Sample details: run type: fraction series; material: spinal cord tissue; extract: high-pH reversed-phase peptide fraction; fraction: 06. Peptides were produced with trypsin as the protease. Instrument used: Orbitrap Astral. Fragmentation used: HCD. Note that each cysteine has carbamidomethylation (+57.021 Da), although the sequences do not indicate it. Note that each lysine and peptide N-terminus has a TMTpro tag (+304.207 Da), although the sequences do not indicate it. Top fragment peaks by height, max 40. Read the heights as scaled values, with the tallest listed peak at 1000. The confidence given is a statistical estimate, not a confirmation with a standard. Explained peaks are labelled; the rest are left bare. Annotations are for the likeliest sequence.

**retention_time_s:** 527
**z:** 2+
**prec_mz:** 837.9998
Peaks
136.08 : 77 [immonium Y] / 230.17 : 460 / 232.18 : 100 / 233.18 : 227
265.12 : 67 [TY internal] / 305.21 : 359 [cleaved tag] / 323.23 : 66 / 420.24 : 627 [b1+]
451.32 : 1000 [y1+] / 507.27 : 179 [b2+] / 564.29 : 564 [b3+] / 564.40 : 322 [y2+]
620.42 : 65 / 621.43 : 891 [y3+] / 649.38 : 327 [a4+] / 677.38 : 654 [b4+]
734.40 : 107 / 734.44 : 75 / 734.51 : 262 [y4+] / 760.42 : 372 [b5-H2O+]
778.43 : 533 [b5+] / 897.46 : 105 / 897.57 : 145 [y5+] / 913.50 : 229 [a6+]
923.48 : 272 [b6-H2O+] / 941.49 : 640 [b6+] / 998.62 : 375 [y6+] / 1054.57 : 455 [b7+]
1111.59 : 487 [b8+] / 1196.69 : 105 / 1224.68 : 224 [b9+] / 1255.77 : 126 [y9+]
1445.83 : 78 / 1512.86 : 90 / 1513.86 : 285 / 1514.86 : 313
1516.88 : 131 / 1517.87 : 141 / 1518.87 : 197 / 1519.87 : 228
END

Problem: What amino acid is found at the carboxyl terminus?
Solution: K, lysine.

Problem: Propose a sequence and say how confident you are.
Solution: DSGITYLGIK
Est. probability: 0.99

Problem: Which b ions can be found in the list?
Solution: b1, b2, b3, b4, b5, b6, b7, b8 and b9.

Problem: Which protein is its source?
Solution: Dual specificity protein phosphatase 3 (DUSP3, P51452), residues 80 to 89.

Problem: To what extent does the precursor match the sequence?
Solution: The computed m/z is 837.9997; the error is therefore +0.1 ppm.

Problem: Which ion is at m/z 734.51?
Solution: The peak at m/z 734.51 is assigned to y4+, which represents the last 4 residues (LGIK), charge 1+.